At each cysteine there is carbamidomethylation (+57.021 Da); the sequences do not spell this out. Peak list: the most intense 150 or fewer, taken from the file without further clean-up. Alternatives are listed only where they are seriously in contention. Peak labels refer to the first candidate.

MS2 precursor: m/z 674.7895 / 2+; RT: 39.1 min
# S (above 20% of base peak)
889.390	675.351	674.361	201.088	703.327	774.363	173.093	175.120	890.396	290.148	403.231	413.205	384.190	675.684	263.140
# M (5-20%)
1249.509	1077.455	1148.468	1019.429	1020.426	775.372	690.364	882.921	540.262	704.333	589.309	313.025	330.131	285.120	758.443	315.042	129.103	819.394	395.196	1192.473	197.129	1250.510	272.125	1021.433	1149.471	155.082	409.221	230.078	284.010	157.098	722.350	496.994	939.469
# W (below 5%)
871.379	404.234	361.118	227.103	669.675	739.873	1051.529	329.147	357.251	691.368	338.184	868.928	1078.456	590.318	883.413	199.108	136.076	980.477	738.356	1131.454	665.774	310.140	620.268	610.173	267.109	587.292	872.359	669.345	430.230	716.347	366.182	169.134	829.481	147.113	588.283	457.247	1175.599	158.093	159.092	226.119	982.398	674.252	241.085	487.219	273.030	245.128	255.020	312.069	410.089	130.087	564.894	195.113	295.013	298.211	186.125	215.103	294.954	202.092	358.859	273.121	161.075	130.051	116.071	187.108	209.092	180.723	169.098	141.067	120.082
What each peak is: y1 +R 175.120; y2 +Y 338.184; y3 +A 409.221; y4 +M 540.262; y5 +Y 703.327; y6 +A 774.363; y7 +N(deam) 889.390; y8 +M 1020.426; y9 +G 1077.455; y10 +D 1192.473; y11 +G 1249.509; b2 +VG 157.098; b3 +D 272.125; b4 +G 329.147; y1-NH3 158.093; y7-NH3 872.359; a2 129.103; GDG internal 230.078; GDGM internal 361.118; Imm-Y 136.076; y5 isotope 704.333; y6 isotope 775.372; y7 isotope 890.396; y8 isotope 1021.433; y9 isotope 1078.456; y11 isotope 1250.510
Ranked matches:
1. VGDGMN(deam)AYMAYR (prob. 0.99)
PTMs: deamidation on N6 | Matched intensity: 37% | Protein match: Sorting nexin-2 (SNX2, O60749) | Precursor neutral mass: 1347.564 Da | Residues the ladder does not order: none

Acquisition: The sample comes from Homo sapiens. Enzyme: trypsin. Tandem mass spectra were obtained by HCD.